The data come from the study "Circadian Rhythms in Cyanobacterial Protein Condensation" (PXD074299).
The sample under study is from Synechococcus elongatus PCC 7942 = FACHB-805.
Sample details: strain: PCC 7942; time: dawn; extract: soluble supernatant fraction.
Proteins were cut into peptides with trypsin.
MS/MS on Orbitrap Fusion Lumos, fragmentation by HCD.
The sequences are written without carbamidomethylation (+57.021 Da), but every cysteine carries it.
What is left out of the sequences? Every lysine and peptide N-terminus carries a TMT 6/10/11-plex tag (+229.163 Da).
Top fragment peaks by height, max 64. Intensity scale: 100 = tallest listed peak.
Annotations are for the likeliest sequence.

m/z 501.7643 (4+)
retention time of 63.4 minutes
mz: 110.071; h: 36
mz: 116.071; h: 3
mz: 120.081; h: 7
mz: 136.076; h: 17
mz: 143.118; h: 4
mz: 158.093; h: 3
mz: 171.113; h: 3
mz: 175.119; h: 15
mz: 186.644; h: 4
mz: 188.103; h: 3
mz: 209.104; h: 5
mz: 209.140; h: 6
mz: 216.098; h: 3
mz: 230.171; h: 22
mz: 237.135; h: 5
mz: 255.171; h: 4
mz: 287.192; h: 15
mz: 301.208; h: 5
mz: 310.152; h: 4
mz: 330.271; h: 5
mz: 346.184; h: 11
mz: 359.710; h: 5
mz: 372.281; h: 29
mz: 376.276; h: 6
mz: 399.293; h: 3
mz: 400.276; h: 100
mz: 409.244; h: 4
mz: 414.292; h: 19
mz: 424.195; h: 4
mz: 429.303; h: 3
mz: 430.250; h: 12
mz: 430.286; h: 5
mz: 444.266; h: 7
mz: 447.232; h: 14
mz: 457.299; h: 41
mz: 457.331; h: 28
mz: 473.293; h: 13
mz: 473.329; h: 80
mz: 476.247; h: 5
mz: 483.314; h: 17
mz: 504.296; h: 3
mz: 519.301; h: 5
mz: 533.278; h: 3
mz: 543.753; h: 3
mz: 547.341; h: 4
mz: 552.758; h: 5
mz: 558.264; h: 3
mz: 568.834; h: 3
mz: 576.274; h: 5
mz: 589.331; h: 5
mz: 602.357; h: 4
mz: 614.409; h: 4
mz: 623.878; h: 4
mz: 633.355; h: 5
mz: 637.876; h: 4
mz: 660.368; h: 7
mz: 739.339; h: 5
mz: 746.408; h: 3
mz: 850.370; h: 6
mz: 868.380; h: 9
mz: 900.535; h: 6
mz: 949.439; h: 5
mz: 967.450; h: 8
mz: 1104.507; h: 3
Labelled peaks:
110.071 → imm(H)
136.076 → imm(Y)
158.093 → y1-NH3
175.119 → y1
188.103 → int NT-CO
209.104 → int AH
209.140 → int HV-CO
216.098 → int NT
230.171 → cleaved tag
237.135 → int HV
287.192 → b1
310.152 → int TAH
346.184 → y3
372.281 → a2
400.276 → b2
424.195 → int NTAH
447.232 → y4
473.329 → a3
483.314 → b3-H2O
519.301 → b8++
543.753 → y9-H2O++
552.758 → y9++
558.264 → y5-H2O
568.834 → b9++
576.274 → y5
614.409 → b4
633.355 → b10++
739.339 → y6
850.370 → y7-H2O
868.380 → y7
900.535 → b7
949.439 → y8-H2O
967.450 → y8
1104.507 → y9
Proposed peptide: GITINTAHVEYETGNR (prob. 0.99)
Modified residues: only the fixed ones | Matched intensity: 67% | Cleavages seen: 11 of 15 | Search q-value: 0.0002 | Organism: Synechococcus elongatus | Observed mass: 2003.028 Da | Residues the ladder does not order: T3-I4, N5-A7, G14-N15